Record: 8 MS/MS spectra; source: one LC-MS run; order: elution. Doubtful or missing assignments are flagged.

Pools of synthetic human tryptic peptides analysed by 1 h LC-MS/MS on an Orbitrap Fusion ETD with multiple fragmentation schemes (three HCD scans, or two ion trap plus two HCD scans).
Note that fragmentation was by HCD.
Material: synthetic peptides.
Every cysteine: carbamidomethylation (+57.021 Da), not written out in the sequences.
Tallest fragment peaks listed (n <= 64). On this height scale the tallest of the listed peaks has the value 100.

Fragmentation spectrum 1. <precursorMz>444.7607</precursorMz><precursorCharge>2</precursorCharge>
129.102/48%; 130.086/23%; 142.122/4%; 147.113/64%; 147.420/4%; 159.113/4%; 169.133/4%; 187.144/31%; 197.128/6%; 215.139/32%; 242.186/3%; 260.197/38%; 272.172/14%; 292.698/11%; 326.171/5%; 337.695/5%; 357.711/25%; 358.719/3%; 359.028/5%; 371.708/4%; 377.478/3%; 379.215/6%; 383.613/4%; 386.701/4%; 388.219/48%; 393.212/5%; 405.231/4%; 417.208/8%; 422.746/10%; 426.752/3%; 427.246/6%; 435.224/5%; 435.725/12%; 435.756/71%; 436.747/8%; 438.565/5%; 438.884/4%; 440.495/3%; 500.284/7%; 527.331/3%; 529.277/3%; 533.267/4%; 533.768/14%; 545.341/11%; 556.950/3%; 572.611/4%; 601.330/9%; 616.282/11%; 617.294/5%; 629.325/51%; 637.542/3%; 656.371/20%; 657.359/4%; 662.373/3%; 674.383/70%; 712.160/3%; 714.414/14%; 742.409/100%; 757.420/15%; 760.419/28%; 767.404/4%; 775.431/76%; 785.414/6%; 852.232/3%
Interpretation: LTERELK - 99%
Formula: C38H69N11O13
Residues the ladder does not order: none
Assigned peaks: 742.409 = b6, 775.431 = y6, 435.756 = p-H2O 2+, 674.383 = y5, 147.113 = y1, 629.325 = b5, 388.219 = y6 2+, 129.102 = y1-H2O, 260.197 = y2, 215.139 = b2, 187.144 = a2, 130.086 = y1-NH3, 656.371 = y5-H2O, 757.420 = y6-H2O, 714.414 = a6, 545.341 = y4, 601.330 = a5, 500.284 = b4, 379.215 = y6-H2O 2+, 197.128 = b2-H2O, 326.171 = b3-H2O, 337.695 = y5 2+, 371.708 = b6 2+, 657.359 = y5-NH3, 527.331 = y4-H2O, 242.186 = y2-H2O

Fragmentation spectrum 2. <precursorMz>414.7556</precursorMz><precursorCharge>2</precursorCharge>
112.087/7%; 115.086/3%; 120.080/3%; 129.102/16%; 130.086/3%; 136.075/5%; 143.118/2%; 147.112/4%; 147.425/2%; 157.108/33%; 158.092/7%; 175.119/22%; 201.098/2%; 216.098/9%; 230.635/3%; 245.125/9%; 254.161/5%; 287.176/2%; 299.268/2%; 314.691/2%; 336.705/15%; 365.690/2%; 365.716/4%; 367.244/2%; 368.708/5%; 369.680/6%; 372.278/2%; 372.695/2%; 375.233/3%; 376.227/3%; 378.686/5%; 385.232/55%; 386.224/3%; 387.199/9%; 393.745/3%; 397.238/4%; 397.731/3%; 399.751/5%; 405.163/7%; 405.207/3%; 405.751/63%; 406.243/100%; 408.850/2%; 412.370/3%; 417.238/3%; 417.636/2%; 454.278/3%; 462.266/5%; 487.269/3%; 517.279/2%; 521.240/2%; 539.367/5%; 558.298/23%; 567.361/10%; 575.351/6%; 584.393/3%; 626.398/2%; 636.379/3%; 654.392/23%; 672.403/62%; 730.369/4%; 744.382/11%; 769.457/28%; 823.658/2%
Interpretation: RPISISR - 99%
Formula: C35H65N13O10
Residues the ladder does not order: none
Assigned peaks: 406.243 = p-NH3 2+, 405.751 = p-H2O 2+, 672.403 = y6, 157.108 = y1-H2O, 654.392 = b6, 175.119 = y1, 336.705 = y6 2+, 567.361 = b5, 245.125 = y2-NH3, 112.087 = immonium R-NH3, 158.092 = y1-NH3, 575.351 = y5, 539.367 = a5, 462.266 = y4, 254.161 = b2, 375.233 = y3, 636.379 = b6-H2O, 454.278 = b4, 626.398 = a6, 367.244 = b3

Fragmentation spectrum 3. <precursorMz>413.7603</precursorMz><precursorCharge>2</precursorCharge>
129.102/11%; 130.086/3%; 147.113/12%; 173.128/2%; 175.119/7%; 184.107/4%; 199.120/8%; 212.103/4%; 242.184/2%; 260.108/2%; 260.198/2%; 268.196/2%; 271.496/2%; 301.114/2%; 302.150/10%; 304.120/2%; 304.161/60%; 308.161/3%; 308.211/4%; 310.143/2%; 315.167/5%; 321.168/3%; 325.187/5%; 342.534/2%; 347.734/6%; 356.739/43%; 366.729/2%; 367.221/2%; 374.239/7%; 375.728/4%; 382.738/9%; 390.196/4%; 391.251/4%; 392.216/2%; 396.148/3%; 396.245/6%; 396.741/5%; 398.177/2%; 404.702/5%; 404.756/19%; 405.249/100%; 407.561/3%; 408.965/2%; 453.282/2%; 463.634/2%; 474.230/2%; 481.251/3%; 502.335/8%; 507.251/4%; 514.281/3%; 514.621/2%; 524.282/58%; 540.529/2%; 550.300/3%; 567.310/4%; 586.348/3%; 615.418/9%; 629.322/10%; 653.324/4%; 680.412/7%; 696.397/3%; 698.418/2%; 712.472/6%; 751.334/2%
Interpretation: NPLKNIK - 99%
Formula: C37H67N11O10
Residues the ladder does not order: none
Assigned peaks: 405.249 = p-NH3 2+, 356.739 = y6 2+, 404.756 = p-H2O 2+, 147.113 = y1, 129.102 = y1-H2O, 615.418 = y5, 502.335 = y4, 680.412 = b6, 374.239 = y3, 712.472 = y6, 325.187 = b3, 212.103 = b2, 184.107 = a2, 308.211 = y5 2+, 130.086 = y1-NH3, 550.300 = b5-NH3, 308.161 = b3-NH3, 242.184 = y2-H2O, 260.198 = y2, 453.282 = b4

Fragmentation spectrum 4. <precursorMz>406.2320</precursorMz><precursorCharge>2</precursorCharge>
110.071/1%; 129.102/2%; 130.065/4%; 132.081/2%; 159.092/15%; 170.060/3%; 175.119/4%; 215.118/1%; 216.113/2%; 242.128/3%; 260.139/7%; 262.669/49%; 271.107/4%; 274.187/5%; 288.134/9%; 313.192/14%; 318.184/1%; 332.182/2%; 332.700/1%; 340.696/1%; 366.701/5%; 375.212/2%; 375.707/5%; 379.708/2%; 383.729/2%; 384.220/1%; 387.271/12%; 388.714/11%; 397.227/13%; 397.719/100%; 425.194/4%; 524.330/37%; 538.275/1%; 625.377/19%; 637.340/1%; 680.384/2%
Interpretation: WTHLVR - 95%
Formula: C38H58N12O8
Residues the ladder does not order: none
Assigned peaks: 397.719 = p-NH3 2+, 262.669 = y4 2+, 524.330 = y4, 625.377 = y5, 159.092 = immonium W, 313.192 = y5 2+, 397.227 = p-H2O 2+, 387.271 = y3, 288.134 = b2, 260.139 = a2, 274.187 = y2, 175.119 = y1, 425.194 = b3, 110.071 = immonium H, 637.340 = b5, 538.275 = b4

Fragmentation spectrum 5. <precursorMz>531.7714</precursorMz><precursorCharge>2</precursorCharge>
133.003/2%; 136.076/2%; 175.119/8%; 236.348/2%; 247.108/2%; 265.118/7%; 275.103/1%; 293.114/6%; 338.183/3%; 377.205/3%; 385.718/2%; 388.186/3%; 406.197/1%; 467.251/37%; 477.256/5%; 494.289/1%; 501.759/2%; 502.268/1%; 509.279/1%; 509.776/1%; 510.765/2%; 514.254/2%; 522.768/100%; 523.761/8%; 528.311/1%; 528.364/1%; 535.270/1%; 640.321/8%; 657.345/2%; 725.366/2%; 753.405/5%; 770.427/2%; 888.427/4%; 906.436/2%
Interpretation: EYLYRYR - 99%
Formula: C50H71N13O13
Residues the ladder does not order: none
Assigned peaks: 522.768 = p-H2O 2+, 467.251 = y6 2+, 640.321 = y4-NH3, 175.119 = y1, 265.118 = a2, 293.114 = b2, 477.256 = y3-NH3, 753.405 = y5-NH3, 888.427 = b6, 338.183 = y2, 377.205 = y5-NH3 2+, 388.186 = b3-H2O, 385.718 = y5 2+, 657.345 = y4, 136.076 = immonium Y, 725.366 = b5, 770.427 = y5, 406.197 = b3, 275.103 = b2-H2O, 494.289 = y3

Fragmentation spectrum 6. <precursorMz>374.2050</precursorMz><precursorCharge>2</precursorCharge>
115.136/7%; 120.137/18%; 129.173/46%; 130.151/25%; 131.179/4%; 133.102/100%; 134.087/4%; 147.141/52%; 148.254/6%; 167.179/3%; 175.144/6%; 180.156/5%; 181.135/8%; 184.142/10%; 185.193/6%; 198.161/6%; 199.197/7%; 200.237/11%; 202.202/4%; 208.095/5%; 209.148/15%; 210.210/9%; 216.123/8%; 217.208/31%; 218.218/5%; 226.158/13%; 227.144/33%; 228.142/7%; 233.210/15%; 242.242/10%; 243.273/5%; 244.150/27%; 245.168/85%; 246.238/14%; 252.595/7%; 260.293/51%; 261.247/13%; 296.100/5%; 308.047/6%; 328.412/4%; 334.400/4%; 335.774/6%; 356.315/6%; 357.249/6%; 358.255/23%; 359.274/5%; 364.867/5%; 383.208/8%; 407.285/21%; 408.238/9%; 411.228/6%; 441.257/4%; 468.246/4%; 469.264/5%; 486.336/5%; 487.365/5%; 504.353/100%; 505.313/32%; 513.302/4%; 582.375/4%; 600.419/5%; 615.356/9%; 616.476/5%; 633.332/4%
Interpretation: DQPFIK - 60%
Assigned peaks: 244.150 = y4-NH3 2+, 615.356 = y5-NH3

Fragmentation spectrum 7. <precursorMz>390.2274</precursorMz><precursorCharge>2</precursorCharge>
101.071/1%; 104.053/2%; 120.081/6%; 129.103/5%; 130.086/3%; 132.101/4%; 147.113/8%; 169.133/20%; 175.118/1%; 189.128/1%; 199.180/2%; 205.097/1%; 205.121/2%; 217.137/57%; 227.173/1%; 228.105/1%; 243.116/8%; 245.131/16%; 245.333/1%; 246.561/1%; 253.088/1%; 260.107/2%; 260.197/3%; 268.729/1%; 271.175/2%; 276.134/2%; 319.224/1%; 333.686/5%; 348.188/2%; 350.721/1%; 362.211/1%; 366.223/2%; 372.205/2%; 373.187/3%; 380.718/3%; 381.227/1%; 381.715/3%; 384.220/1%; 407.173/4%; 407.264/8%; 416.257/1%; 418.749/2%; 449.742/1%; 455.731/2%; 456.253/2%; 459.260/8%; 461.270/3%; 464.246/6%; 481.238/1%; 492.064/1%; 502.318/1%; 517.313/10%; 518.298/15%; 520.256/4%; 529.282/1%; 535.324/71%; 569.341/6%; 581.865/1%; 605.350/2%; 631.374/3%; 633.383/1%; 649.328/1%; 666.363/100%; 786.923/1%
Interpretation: IMQFIK - 98%
Formula: C37H62N8O8S
Residues the ladder does not order: none
Assigned peaks: 666.363 = y5, 535.324 = y4, 217.137 = a2, 245.131 = b2, 518.298 = y4-NH3, 517.313 = y4-H2O, 147.113 = y1, 407.264 = y3, 120.081 = immonium F, 129.103 = y1-H2O, 333.686 = y5 2+, 407.173 = internal MQF, 520.256 = b4, 381.715 = p-NH3 2+, 260.197 = y2, 373.187 = b3, 130.086 = y1-NH3, 260.107 = internal MQ, 276.134 = internal QF, 104.053 = immonium M, 101.071 = immonium Q

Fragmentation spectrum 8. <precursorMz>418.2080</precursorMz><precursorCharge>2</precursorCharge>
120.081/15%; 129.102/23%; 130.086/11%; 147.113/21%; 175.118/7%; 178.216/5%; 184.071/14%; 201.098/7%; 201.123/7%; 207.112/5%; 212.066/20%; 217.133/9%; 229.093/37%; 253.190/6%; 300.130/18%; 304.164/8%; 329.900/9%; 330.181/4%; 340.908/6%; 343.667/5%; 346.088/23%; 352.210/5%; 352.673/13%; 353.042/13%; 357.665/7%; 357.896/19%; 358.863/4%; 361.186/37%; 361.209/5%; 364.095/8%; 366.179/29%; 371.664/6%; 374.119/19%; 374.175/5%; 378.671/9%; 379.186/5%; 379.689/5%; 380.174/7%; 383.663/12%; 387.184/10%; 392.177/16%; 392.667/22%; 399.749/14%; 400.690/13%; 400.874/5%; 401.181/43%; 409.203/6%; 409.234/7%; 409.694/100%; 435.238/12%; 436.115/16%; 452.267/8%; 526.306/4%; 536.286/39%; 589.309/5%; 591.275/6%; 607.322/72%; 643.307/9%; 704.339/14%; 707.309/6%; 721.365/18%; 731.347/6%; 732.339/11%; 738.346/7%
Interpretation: NNATCKK - 95%
Formula: C32H58N12O12S
Residues the ladder does not order: C5-K6
Assigned peaks: 409.694 = p-NH3 2+, 607.322 = y5, 401.181 = b4, 536.286 = y4, 361.186 = y6 2+, 229.093 = b2, 129.102 = y1-H2O, 147.113 = y1, 212.066 = b2-NH3, 300.130 = b3, 721.365 = y6, 704.339 = y6-NH3, 352.673 = y6-NH3 2+, 435.238 = y3, 130.086 = y1-NH3, 304.164 = y5 2+, 201.098 = a2, 409.203 = p-H2O 2+, 589.309 = y5-H2O